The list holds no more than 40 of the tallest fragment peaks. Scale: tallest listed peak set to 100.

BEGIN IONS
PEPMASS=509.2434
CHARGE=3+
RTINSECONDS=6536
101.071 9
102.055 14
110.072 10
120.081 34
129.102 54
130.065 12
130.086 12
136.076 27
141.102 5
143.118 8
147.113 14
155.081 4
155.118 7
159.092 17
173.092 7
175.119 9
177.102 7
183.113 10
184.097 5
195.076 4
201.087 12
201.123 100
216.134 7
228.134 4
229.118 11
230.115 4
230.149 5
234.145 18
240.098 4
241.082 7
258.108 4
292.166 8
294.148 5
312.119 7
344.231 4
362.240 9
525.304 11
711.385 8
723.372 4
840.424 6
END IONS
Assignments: y1 = 147.113, y2 = 234.145, y3 = 362.240, y4 = 525.304, y5 = 711.385, y6 = 840.424, b2 = 229.118, y1-H2O = 129.102, y1-NH3 = 130.086, y2-H2O = 216.134, y3-H2O = 344.231, a2 = 201.123, int EA-CO = 173.092, int EA = 201.087, int QE-CO = 230.115, int QE-H2O = 240.098, int QE = 258.108, int YK = 292.166, immonium Q = 101.071, immonium E = 102.055, immonium Y = 136.076, immonium W = 159.092
Sequence: N[Deamidated]LQEAEEWYKSK
Match probability: 0.70
Close rivals: NLQ[Deamidated]EAEEWYKSK (0.25)
The fragments leave the site open.

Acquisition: The analysed material came from Homo sapiens. Protein digestion was performed with trypsin. Fragmentation was carried out by HCD.